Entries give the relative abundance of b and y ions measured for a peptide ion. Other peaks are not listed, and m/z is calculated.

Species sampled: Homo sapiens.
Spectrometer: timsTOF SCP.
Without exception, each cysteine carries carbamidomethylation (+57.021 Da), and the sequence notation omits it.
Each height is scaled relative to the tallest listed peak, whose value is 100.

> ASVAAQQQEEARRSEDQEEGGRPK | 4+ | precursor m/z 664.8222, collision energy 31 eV
258.14: 100 [b3]
400.22: 41 [b5]
457.29: 44 [y4]
514.31: 39 [y5]
528.28: 47 [b6]
643.35: 55 [y6]
900.45: 48 [y8]
1007.46: 56 [b18^2]

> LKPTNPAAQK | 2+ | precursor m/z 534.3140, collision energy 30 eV
242.19: 70 [b2]
346.21: 98 [y3]
417.25: 62 [y4]
514.30: 100 [y5]
554.33: 13 [b5]
628.34: 77 [y6]
729.39: 59 [y7]
793.46: 28 [b8]
826.44: 82 [y8]
954.54: 40 [y9]

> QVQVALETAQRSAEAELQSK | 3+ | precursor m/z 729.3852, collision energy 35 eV
338.19: 73 [y6^2]
356.19: 44 [b3]
362.20: 34 [y3]
438.23: 48 [y8^2]
455.26: 21 [b4]
475.29: 61 [y4]
604.33: 60 [y5]
623.82: 62 [y11^2]
659.34: 100 [y12^2]
675.37: 47 [y6]
709.87: 37 [y13^2]
756.39: 61 [b14^2]
774.39: 66 [y14^2]
804.41: 39 [y7]
830.93: 47 [y15^2]
866.45: 83 [y16^2]
875.45: 27 [y8]
912.98: 54 [b17^2]
915.98: 51 [y17^2]
962.48: 19 [y9]
980.01: 45 [y18^2]
1020.52: 41 [b19^2]
1029.54: 28 [y19^2]

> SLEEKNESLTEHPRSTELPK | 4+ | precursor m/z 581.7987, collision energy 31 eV
330.17: 32 [b3]
459.21: 41 [b4]
459.21: 58 [b8^2]
464.27: 42 [y8^2]
566.28: 66 [b10^2]
587.30: 41 [b5]
597.32: 50 [y10^2]
647.84: 100 [y11^2]
701.35: 32 [b6]
704.38: 39 [y12^2]
747.86: 66 [b13^2]
747.90: 86 [y13^2]
830.39: 11 [b7]
869.42: 27 [b15^2]
869.44: 50 [y15^2]
917.42: 46 [b8]
927.53: 25 [y8]
933.49: 56 [y16^2]

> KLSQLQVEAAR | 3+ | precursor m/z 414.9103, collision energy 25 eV
285.68: 100 [b5^2]
317.19: 51 [y3]
399.25: 9 [b7^2]
446.24: 86 [y4]
457.28: 22 [b4]
545.30: 81 [y5]
570.36: 84 [b5]
673.36: 9 [y6]
698.42: 63 [b6]
797.49: 82 [b7]

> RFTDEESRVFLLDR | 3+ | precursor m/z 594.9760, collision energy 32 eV
503.30: 81 [y8^2]
511.24: 93 [b8^2]
516.31: 30 [y4]
520.25: 30 [b4]
632.34: 65 [y10^2]
649.29: 55 [b5]
663.38: 90 [y5]
690.85: 74 [b11^2]
740.38: 100 [y12^2]
747.39: 88 [b12^2]
762.45: 30 [y6]
778.34: 43 [b6]
804.90: 62 [b13^2]
813.91: 59 [y13^2]
865.37: 54 [b7]

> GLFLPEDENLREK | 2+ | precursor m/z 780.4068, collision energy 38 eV
318.18: 100 [b3]
431.27: 37 [b4]
432.26: 37 [y3]
528.32: 49 [b5]
545.34: 37 [y4]
659.38: 31 [y5]
788.43: 41 [y6]
903.45: 26 [y7]
1032.50: 42 [y8]
1129.55: 75 [y9]
1242.63: 69 [y10]

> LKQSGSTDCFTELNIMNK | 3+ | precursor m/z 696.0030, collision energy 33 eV
310.17: 100 [y5^2]
431.23: 60 [y7^2]
613.28: 64 [b11^2]
619.32: 80 [y5]
635.30: 34 [y10^2]
732.41: 61 [y6]
817.41: 22 [b8]
861.45: 51 [y7]

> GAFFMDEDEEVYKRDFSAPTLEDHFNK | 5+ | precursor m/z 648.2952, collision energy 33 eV
261.16: 59 [y2]
273.15: 84 [y4^2]
276.13: 59 [b3]
408.22: 52 [y3]
550.77: 73 [y9^2]
660.31: 42 [y5]
760.85: 100 [y13^2]
789.35: 52 [y6]
1100.54: 30 [y9]
1171.57: 31 [y10]

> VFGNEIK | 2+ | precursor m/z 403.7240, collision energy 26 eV
260.20: 11 [y2]
389.24: 24 [y3]
503.28: 23 [y4]
560.30: 100 [y5]
707.37: 56 [y6]

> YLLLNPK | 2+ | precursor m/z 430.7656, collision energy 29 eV
244.17: 55 [y2]
277.15: 45 [b2]
358.21: 85 [y3]
471.29: 48 [y4]
584.38: 100 [y5]
617.37: 26 [b5]
697.46: 36 [y6]

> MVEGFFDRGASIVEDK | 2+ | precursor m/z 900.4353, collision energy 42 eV
262.14: 75 [y2]
391.18: 86 [y3]
417.18: 91 [b4]
490.25: 100 [y4]
564.25: 86 [b5]
603.33: 47 [y5]
818.43: 8 [y8]
826.34: 58 [b7]
982.45: 46 [b8]
1110.50: 86 [b10]